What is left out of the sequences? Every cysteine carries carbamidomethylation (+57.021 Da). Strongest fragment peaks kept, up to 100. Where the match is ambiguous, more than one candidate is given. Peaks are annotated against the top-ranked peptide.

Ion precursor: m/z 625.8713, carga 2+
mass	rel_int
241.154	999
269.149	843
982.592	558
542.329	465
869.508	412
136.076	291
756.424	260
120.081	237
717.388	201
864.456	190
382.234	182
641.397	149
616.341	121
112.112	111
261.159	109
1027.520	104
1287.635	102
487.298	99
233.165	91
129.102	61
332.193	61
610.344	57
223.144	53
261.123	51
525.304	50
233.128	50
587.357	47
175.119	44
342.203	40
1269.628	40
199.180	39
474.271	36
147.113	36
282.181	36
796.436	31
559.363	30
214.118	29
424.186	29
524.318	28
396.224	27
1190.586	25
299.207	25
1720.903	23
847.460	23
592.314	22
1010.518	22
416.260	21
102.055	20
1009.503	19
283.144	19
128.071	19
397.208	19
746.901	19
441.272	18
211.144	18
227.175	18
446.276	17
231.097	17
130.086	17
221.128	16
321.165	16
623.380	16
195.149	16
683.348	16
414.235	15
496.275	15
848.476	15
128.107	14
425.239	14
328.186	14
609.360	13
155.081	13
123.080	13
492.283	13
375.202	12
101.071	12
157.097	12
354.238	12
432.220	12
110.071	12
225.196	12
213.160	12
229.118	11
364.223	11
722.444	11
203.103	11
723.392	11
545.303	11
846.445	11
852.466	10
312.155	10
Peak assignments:
* 241.154 = a2
* 269.149 = b2
* 982.592 = y9
* 542.329 = y5
* 869.508 = y8
* 756.424 = y7
* 382.234 = b3
* 641.397 = y6
* 261.159 = y2
* 129.102 = y1-H2O
* 332.193 = y3
* 610.344 = b5
* 525.304 = y5-NH3
* 342.203 = int(IID)
* 199.180 = int(II-CO)
* 147.113 = y1
* 282.181 = int(PLA)
* 396.224 = int(PLAN)
* 102.055 = E immonium
* 128.071 = a1
* 441.272 = int(IIDV)
* 211.144 = int(PL)
* 227.175 = int(II)
* 130.086 = y1-NH3
* 425.239 = int(IDVP)
* 328.186 = int(IDV)
* 354.238 = a3
* 229.118 = int(ID)
* 364.223 = b3-H2O
* 312.155 = int(DVP)
Ranked matches:
1. [+26.0157]-EIIIDVPLANK - probable
PTMs: an acetaldehyde adduct on the N-terminus; Bonds covered: 8 of 10; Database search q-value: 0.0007; Measured neutral mass: 1249.728 Da; Order not fixed by the main ion series: E1-I2, P7-L8

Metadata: This one is from Nicotiana benthamiana. Experimental condition: material: leaf nuclear fractions and isolated Cajal bodies; extract: fluorescence-activated sorted nuclei and particles, crosslink reversed; method: label-free, Orbitrap Exploris 480, top20 HCD; pooled peak list. Enzyme used for proteolysis: trypsin. Fragment m/z values are singly charged equivalents where a charge could be assigned, and as recorded otherwise.